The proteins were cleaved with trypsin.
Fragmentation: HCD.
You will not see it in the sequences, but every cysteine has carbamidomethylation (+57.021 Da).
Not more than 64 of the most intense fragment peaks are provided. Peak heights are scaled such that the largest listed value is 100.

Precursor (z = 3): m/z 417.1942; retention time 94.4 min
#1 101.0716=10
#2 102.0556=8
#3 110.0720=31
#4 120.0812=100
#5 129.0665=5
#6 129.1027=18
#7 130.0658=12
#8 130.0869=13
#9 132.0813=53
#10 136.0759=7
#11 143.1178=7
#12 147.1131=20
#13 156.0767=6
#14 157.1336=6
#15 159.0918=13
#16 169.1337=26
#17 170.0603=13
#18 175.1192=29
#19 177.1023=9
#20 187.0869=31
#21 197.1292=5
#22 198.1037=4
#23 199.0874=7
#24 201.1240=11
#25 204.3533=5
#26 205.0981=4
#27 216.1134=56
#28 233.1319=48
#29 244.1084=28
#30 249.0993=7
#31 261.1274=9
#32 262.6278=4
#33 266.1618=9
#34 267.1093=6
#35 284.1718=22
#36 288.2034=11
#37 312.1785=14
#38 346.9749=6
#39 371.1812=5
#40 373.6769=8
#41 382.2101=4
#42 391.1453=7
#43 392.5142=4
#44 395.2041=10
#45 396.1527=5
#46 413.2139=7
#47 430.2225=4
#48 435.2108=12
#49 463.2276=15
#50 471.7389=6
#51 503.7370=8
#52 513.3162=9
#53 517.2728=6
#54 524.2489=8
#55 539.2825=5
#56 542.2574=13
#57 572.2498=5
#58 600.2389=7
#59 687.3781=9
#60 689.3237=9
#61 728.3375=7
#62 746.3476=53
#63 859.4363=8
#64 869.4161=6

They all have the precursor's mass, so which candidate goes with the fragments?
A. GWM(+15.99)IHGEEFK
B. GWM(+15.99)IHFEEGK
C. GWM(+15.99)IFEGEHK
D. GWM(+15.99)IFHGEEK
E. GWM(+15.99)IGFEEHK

Option E: GWM(+15.99)IGFEEHK. For the b and y ions, the match counts are 8 for A, 8 for B, 10 for C, 8 for D and 12 for E.

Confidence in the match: 99%
Peak assignments:
102.0556  imm(E)
110.0720  imm(H)
120.0812  imm(F)
129.1027  y1-H2O
130.0869  y1-NH3
147.1131  y1
159.0918  imm(W)
177.1023  GF-CO internal
198.1037  y3-H2O²⁺
205.0981  GF internal
216.1134  a2
233.1319  M(+15.99)I-CO internal
244.1084  b2
249.0993  EH-H2O internal
261.1274  M(+15.99)I internal
262.6278  y4-H2O²⁺
266.1618  y2-H2O
267.1093  EH internal
284.1718  y2
373.6769  y6²⁺
391.1453  b3
395.2041  y3-H2O
396.1527  EEH internal
413.2139  y3
430.2225  y7²⁺
471.7389  y8-CH4SO²⁺
503.7370  y8²⁺
524.2489  y4-H2O
542.2574  y4
689.3237  y5
728.3375  y6-H2O
746.3476  y6
859.4363  y7